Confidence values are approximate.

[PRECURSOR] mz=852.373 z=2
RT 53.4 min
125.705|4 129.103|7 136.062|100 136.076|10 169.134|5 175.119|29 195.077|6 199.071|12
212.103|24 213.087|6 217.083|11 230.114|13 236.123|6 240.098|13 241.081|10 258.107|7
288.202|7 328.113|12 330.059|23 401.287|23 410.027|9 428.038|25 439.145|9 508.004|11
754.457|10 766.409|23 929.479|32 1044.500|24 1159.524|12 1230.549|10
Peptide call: QESEADDYSYDLLR
Estimated probability: 0.99
Calculated mass: 1702.7322 Da; Share of listed intensity explained: 50%; Bonds covered: 9 of 13; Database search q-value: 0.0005; Measured neutral mass: 1702.731 Da
Interpreted peaks: {"y1": 175.119, "y2": 288.202, "y3": 401.287, "y6": 766.409, "y7": 929.479, "y8": 1044.500, "y9": 1159.524, "y10": 1230.549, "b2": 258.107, "b2-H2O": 240.098, "b2-NH3": 241.081, "b3-NH3": 328.113, "a2": 230.114, "int. ES-H2O": 199.071, "int. ES": 217.083, "imm. Y": 136.076}

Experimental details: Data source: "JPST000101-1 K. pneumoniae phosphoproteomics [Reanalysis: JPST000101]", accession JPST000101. Sampled organism(s): Klebsiella pneumoniae. Sample details: extract: phosphopeptide enrichment. Protease for the digest: trypsin. These spectra were measured on TripleTOF 5600.